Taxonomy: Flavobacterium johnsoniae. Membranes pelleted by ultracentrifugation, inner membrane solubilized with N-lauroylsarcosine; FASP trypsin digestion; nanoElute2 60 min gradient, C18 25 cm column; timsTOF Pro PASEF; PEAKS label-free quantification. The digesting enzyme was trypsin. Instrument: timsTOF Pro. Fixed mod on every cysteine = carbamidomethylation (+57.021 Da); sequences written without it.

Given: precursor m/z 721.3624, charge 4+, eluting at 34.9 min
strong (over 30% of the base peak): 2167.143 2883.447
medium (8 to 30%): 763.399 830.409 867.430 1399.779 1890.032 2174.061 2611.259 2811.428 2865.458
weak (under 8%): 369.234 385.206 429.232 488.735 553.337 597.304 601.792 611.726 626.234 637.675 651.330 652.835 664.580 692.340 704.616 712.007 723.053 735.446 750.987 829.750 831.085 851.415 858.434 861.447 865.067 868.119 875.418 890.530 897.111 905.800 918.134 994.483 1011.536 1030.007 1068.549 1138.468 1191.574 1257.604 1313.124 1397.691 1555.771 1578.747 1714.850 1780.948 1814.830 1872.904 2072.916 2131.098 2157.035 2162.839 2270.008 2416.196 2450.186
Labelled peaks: 858.434 (y15(2+)), 2174.061 (y20), 2416.196 (y22 +EL), 829.750 (y23(3+) +A), 867.430 (y24(3+) +L), 2811.428 (y26 +PN), 1068.549 (b11), 652.835 (b13(2+) +VH), 2157.035 (y20-17), 1397.691 (y26-17(2+)), 994.483 (b10-17)
Shortlist:
  APNLAELTSNGVHEGTNRYEIGNANLK - 90%
Formula: C122H196N38O43
Share of listed intensity explained: 16%
Cleavages seen: 8 of 26
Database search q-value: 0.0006
Source protein: Iron complex outermembrane recepter protein (SAMN05444388_101631, A0A1M5H058)
Residues the ladder does not order: P2-N3, E6-L7, T8-G11, E14-K27